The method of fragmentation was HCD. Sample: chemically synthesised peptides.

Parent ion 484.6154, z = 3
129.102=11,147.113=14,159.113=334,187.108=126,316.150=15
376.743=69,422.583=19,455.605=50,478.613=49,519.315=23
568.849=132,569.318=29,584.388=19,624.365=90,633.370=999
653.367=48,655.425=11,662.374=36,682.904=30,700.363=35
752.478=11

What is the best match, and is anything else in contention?
SVEVREPALRPAK (confidence 99%)

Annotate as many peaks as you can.
m/z 147.113: y(1)
m/z 584.388: y(5)
m/z 655.425: y(6)
m/z 752.478: y(7)
m/z 376.743: y(7)²⁺
m/z 519.315: y(9)²⁺
m/z 568.849: y(10)²⁺
m/z 633.370: y(11)²⁺
m/z 422.583: y(11)³⁺
m/z 682.904: y(12)²⁺
m/z 455.605: y(12)³⁺
m/z 187.108: b(2)
m/z 316.150: b(3)
m/z 700.363: b(6)
m/z 569.318: b(10)²⁺
m/z 653.367: b(12)²⁺
m/z 129.102: y(1)-H2O
m/z 624.365: y(11)-H2O²⁺
m/z 159.113: a(2)
m/z 478.613: p-H2O³⁺